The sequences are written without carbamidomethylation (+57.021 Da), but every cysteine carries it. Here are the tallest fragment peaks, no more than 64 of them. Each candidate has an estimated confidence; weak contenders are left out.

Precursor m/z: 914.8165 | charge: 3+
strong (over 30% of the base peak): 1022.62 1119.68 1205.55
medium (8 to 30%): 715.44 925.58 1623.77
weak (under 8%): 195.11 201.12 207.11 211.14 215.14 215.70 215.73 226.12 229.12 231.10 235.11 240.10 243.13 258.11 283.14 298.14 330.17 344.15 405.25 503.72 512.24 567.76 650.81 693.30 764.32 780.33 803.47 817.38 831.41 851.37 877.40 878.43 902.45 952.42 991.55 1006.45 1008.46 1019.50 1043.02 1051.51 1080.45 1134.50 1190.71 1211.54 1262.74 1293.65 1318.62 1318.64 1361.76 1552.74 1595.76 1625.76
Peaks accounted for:
y7: 715.44
y9 +PL: 925.58
y10 +P: 1022.62
y11 +P: 1119.68
y12 +A: 1190.71
b6: 764.32
b7 +L: 877.40
b8 +E: 1006.45
b8(2+): 503.72
b9 +Q: 1134.50
b9(2+): 567.76
b10 +A: 1205.55
b11 +L: 1318.62
b13 +YA: 1552.74
b14 +A: 1623.77
b11-H2O(2+): 650.81
int. PP: 195.11
int. SL: 201.12
int. FS-CO: 207.11
int. PL: 211.14
int. LE-CO: 215.14
int. FS: 235.11
int. EQ-H2O: 240.10
int. LE: 243.13
int. EQ: 258.11
int. PPPL: 405.25
Suggested sequence: DREEFSLEQALYAAPPPLPTTVGLK - 90%
Formula: C125H196N30O39
Theoretical neutral mass: 2741.4276 Da
Bond coverage: 11 of 24
Source protein: Zgc:92380 (zgc:92380, E7FAL7)
Location: 373-397
Protein's organism: Danio rerio
Observed mass: 2741.428 Da
Stretches of unproven order: D1-S6, Y12-A13, P17-L18, P19-K25

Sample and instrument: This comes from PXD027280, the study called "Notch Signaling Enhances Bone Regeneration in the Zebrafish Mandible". Material from Danio rerio was analysed. Sample details: material: regenerating mandible tissue. Digestion of the proteins employed trypsin. Instrument | Q Exactive HF. Processing: isotope clusters collapsed and converted to charge 1; other peaks left as measured.